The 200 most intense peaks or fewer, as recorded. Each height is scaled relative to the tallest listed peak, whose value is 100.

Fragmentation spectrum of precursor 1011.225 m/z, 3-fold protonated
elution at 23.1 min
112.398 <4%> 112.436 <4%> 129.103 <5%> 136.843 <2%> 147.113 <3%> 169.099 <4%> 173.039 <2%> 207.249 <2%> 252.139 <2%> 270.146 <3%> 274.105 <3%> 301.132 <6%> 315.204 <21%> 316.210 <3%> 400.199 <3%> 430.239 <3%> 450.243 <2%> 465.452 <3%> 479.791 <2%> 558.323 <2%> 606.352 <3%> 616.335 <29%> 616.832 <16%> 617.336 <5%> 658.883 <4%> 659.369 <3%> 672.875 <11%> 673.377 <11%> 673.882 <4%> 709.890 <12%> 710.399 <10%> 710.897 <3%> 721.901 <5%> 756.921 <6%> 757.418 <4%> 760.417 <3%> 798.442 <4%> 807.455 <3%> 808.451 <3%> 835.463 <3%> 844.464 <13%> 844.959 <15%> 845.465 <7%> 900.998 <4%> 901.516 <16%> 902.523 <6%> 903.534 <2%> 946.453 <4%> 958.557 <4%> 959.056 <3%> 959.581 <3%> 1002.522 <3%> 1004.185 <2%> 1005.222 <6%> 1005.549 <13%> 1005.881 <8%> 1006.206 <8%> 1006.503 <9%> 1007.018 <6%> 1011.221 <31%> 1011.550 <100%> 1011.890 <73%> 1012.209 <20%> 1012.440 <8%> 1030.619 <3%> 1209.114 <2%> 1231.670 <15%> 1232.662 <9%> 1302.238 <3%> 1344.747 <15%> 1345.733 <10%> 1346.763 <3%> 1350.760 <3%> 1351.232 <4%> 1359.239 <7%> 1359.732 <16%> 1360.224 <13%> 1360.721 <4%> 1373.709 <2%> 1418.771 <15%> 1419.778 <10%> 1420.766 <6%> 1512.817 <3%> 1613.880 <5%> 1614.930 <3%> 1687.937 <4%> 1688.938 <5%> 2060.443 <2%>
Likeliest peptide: VNHVRGPVVTGDLPATPYEKPFVKDPAK
Probability correct: 90%
Elemental formula: C139H219N37O39 | Calculated monoisotopic mass: 3030.6291 Da | Explained intensity: 77% | Backbone bonds with an ion: 13 of 27 | Protein match: Indolepyruvate oxidoreductase subunit IorA (iorA, A0A4P6HRN3) | Observed mass: 3030.653 Da
Peaks accounted for: 147.113: y1 | 315.204: y3 | 430.239: y4 | 558.323: y5 | 901.516: y8 | 1418.771: y12 | 709.890: y12^2+ | 1687.937: y15 | 844.464: y15^2+ | 900.998: y16^2+ | 450.243: b4 | 606.352: b5 | 760.417: b7 | 958.557: b9 | 479.791: b9^2+ | 1231.670: b12 | 616.335: b12^2+ | 1344.747: b13 | 672.875: b13^2+ | 1512.817: b15 | 756.921: b15^2+ | 1613.880: b16 | 807.455: b16^2+ | 1359.239: b25^2+ | 129.103: y1-H2O | 835.463: y15-H2O^2+ | 798.442: b16-H2O^2+ | 1005.222: p-H2O^3+ | 1005.549: p-NH3^3+ | 1011.221: p^3+ | 169.099: int(PA) | 270.146: int(PAT) | 274.105: int(TGD) | 316.210: y3 iso1 | 616.832: b12^2+ iso1 | 617.336: b12^2+ iso2 | 673.377: b13^2+ iso1 | 673.882: b13^2+ iso2 | 757.418: b15^2+ iso1 | 844.959: y15^2+ iso1 | 845.465: y15^2+ iso2 | 902.523: y8 iso1 | 903.534: y8 iso2 | 1005.881: p-NH3^3+ iso1 | 1011.550: p^3+ iso1 | 1011.890: p^3+ iso2 | 1359.732: b25^2+ iso1 | 1360.224: b25^2+ iso2 | 1360.721: b25^2+ iso3 | 1419.778: y12 iso1 | 1688.938: y15 iso1

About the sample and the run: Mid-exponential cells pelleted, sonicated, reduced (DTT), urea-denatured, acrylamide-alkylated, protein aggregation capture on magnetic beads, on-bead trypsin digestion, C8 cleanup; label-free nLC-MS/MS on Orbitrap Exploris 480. Experimental condition: material: cells; genotype: wild type; treatment: electron donor: methanol; dose: 20 mM; medium: sulfate basal medium with cobalt and vitamin B12; time: mid-exponential phase. Digest: trypsin. The instrument in this experiment was Orbitrap Exploris 480; ions were fragmented by HCD.